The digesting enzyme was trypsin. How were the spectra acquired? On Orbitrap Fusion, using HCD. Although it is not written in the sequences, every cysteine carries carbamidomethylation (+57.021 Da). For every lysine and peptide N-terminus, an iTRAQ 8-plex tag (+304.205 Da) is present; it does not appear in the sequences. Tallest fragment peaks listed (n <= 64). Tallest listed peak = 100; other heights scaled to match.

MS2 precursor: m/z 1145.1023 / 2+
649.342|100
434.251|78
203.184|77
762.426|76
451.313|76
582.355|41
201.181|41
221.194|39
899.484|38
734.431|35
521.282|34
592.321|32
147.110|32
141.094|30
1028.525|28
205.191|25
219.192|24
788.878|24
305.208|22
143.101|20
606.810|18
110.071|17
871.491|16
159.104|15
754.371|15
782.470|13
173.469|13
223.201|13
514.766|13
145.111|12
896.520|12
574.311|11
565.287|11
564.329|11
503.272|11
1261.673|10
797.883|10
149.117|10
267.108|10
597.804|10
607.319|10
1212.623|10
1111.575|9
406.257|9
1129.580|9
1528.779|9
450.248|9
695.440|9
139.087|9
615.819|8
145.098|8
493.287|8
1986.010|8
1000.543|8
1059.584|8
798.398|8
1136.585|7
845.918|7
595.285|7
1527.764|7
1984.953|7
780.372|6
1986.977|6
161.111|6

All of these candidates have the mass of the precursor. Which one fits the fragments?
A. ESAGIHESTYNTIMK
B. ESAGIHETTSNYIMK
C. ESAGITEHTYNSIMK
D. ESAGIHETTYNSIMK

Choose D, ESAGIHETTYNSIMK. Matching the b and y ions to the spectrum gives 14 for A, 18 for B, 17 for C and 21 for D.

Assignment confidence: almost certain
Fragment matches:
110.071,imm H
267.108,internal HE
406.257,a1
434.251,b1
451.313,y1
493.287,a2
503.272,b2-H2O
514.766,b7 2+
521.282,b2
564.329,a3
565.287,b8 2+
574.311,b3-H2O
582.355,y2
592.321,b3
606.810,b9-H2O 2+
615.819,b9 2+
649.342,b4
695.440,y3
734.431,a5
754.371,b11 2+
762.426,b5
782.470,y4
788.878,b12-H2O 2+
797.883,b12 2+
845.918,b13-NH3 2+
871.491,a6
896.520,y5
899.484,b6
1028.525,b7
1059.584,y6
1111.575,b8-H2O
1129.580,b8
1136.585,parent-NH3 2+
1212.623,b9-H2O
1261.673,y8
1527.764,y10
1528.779,y10 isotope